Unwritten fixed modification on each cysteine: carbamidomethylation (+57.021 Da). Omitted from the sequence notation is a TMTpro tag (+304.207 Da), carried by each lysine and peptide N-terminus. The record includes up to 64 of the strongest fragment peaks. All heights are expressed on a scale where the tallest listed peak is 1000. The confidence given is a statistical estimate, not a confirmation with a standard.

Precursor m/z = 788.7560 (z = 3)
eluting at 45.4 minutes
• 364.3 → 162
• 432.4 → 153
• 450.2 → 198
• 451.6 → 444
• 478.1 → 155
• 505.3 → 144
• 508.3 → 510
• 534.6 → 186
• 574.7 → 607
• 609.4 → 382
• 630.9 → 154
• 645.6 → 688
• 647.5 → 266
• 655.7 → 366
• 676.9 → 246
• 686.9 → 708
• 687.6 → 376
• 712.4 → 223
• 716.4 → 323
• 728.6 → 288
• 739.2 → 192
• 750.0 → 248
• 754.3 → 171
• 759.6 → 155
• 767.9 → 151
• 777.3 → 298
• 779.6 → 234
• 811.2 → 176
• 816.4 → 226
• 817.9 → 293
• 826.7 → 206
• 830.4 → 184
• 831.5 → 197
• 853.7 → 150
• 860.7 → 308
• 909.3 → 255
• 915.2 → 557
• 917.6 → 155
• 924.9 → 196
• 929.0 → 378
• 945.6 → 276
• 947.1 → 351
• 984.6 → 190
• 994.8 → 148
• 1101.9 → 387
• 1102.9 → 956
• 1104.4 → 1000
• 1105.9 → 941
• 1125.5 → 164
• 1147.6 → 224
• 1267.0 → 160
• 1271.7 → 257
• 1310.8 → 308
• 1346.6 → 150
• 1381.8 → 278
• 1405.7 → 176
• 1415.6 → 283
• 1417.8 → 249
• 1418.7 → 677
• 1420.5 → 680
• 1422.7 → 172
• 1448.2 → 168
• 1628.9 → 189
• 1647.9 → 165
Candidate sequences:
#1 ALLNNSHYYHMAHGK	0.99
Mods: only the fixed ones; Formula: C94[13C]14H164N26[15N]4O27S; Calculated mass: 2363.2454 Da; Share of listed intensity explained: 27%; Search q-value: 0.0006; Protein: Dihydrolipoyl dehydrogenase, mitochondrial (Dld, O08749); Position in protein: 90-104; Precursor neutral mass: 2363.246 Da
Annotated peaks: 451.6 [y1+], 508.3 [y2+], 645.6 [y3+], 716.4 [y4+], 984.6 [y6+], 1147.6 [y7+], 1310.8 [y8+], 655.7 [y8++], 767.9 [y10++], 917.6 [b6+], 609.4 [b8++], 759.6 [b10++], 860.7 [b12++], 929.0 [b13++], 574.7 [y7++ or a3+], 830.4 [b5+ or y5-NH3+]

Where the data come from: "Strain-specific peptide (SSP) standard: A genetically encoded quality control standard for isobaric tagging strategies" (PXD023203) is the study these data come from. This one is from Mus musculus. Enzyme: trypsin. Spectra were acquired by CID fragmentation; the instrument was Orbitrap Eclipse. Fragments were measured at unit resolution, so match them within 0.5 m/z.